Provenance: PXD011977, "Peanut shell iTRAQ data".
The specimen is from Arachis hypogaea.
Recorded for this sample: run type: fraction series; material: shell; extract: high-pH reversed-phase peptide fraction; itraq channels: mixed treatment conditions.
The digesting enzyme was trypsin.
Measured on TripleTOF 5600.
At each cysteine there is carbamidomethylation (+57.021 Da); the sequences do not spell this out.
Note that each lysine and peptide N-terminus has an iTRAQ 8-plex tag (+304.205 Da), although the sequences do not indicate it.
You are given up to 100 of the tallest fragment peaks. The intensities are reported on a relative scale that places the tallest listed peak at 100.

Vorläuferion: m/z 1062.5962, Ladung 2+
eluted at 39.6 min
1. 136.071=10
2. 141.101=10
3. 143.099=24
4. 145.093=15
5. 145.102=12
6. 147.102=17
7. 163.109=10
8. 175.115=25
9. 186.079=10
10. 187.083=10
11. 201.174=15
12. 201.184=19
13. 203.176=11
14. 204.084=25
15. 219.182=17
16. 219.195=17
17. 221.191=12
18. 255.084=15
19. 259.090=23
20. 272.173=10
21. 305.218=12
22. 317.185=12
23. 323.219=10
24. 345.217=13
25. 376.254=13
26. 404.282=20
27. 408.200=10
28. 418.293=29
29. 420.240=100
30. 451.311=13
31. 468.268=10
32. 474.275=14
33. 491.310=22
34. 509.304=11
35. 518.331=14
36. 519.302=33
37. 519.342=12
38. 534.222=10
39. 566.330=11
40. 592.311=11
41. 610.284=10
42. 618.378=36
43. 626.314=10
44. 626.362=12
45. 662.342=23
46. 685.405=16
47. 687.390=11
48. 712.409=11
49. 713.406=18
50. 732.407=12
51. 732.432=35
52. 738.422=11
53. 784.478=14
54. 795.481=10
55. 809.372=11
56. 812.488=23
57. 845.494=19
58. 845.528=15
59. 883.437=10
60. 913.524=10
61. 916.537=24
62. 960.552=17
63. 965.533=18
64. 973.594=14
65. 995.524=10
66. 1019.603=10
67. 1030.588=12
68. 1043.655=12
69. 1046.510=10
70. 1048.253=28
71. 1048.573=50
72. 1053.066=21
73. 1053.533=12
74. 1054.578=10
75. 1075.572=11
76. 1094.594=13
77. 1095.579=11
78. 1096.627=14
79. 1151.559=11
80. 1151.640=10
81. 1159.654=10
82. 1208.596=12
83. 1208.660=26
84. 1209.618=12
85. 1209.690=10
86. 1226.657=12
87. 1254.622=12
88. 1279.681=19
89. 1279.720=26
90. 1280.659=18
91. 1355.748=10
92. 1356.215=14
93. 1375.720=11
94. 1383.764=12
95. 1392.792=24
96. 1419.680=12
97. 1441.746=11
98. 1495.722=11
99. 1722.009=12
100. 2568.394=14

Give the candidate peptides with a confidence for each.
- DVVNLAGGPFYNVELGR - near certain

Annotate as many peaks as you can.
y1 175.115, b1 420.240, y4 474.275, a2 491.310, b2 519.302, b3 618.378, y6 687.390, b4 732.407, b5 845.494, b6 916.537, b8 1030.588, y11 1208.596, y13-NH3 1375.720

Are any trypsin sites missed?
No, none.